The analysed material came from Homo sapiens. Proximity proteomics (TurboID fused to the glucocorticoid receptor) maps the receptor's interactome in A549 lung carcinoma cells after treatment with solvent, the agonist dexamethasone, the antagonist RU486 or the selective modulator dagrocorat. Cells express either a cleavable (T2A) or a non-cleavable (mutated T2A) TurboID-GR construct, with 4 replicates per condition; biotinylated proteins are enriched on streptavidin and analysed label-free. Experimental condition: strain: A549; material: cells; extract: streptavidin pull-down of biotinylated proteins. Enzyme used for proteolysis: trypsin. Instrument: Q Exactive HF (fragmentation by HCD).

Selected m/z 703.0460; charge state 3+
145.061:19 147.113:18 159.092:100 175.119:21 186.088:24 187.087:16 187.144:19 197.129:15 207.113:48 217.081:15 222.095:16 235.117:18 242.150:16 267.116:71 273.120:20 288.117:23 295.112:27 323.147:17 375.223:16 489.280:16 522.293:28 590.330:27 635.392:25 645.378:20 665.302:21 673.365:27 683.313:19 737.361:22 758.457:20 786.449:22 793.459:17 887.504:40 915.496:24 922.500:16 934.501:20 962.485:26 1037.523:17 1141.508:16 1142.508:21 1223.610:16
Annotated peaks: 175.119 -> y_1+ +R, 489.280 -> y_5+, 590.330 -> y_6+ +T, 737.361 -> y_7+ +M(ox), 235.117 -> b_2+ +HP, 645.378 -> b_6+, 758.457 -> b_7+ +L, 887.504 -> b_8+ +E, 673.365 -> y_7-CH4SO+, 786.449 -> y_8-CH4SO+, 915.496 -> y_9-CH4SO+
Candidate peptides:
  HPSLPLLELQEIM(ox)TSVAGR | 0.90
From protein: Acetyl-CoA carboxylase 2 (ACACB, O00763)
Location: 1034-1052
Protein's organism: Homo sapiens
Residues the ladder does not order: H1-P2, S3-L6, L9-I12, S15-G18